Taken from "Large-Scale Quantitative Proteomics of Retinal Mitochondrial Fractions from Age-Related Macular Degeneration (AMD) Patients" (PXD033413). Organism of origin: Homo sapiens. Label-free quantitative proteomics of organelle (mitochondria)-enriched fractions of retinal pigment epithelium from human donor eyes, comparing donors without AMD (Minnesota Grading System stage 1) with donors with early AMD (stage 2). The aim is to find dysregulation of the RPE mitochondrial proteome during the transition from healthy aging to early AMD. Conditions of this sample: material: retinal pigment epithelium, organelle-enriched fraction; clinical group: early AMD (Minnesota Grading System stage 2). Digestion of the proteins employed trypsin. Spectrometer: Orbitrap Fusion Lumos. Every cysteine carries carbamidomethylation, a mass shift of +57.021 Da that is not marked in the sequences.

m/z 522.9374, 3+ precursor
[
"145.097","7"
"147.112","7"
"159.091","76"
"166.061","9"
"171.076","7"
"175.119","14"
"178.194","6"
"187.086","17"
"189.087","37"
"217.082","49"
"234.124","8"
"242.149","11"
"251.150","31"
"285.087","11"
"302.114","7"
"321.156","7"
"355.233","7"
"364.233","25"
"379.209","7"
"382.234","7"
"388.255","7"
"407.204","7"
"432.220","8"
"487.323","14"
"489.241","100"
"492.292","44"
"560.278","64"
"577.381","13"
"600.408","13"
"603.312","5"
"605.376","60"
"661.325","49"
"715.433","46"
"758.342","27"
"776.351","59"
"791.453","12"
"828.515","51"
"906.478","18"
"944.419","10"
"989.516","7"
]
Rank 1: IHLQLWDTAGQER
Confidence: 0.99
Mods: none
Precursor error: -3.0 ppm
Matched intensity: 67%
Bonds covered: 10 of 12
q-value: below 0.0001
Observed mass: 1565.790 Da
Explained peaks: immonium W at 159.091, y1 at 175.119, internal LQ at 242.149, b2 at 251.150, internal WD at 302.114, internal LQL at 355.233, b3 at 364.233, internal HLQ at 379.209, y3 at 432.220, y4 at 489.241, b4 at 492.292, y5 at 560.278, a5 at 577.381, b5 at 605.376, y6 at 661.325, y7-H2O at 758.342, y7 at 776.351, b6 at 791.453, b7 at 906.478, y8-H2O at 944.419, b8-H2O at 989.516
Another precursor seems to contribute: SEIDLVQIK, 2+, precursor 522.80. Ions: y1 at 147.112, b2 at 217.082, y3 at 388.255, y4 at 487.323, y5 at 600.408, y6 at 715.433, y7 at 828.515